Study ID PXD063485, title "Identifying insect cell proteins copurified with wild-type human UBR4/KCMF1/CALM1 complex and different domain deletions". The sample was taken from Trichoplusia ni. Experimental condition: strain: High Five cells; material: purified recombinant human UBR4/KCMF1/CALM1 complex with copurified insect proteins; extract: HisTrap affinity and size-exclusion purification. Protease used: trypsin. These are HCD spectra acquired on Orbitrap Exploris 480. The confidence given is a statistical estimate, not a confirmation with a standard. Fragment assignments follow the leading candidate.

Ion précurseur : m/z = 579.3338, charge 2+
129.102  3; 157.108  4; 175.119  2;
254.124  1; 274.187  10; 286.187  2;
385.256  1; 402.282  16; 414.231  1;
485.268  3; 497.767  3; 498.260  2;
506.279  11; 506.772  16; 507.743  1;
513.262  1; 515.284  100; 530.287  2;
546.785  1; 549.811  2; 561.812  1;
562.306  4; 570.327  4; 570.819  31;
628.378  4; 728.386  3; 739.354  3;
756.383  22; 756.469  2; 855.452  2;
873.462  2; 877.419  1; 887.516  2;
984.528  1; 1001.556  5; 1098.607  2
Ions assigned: 402.282 -> y3+, 628.378 -> y5+, 756.469 -> y6+, 887.516 -> y7+, 1001.556 -> y8+, 530.287 -> b4+, 756.383 -> b6+, 855.452 -> b7+, 506.279 -> b8++, 129.102 -> y1-H2O+, 286.187 -> y2-NH3+, 385.256 -> y3-NH3+, 984.528 -> y8-NH3+, 254.124 -> b2-NH3+, 513.262 -> b4-NH3+, 739.354 -> b6-NH3+, 497.767 -> b8-NH3++, 728.386 -> a6+, 570.327 -> prec-H2O++, 570.819 -> prec-NH3++
Candidate peptides:
- RNMKPEVRK, 99%
Precursor error: +2.7 ppm
Bonds covered: 7 of 8
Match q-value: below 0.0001
Organism: Trichoplusia ni
Neutral mass: 1156.653 Da
Order not shown by the fragments: P5-E6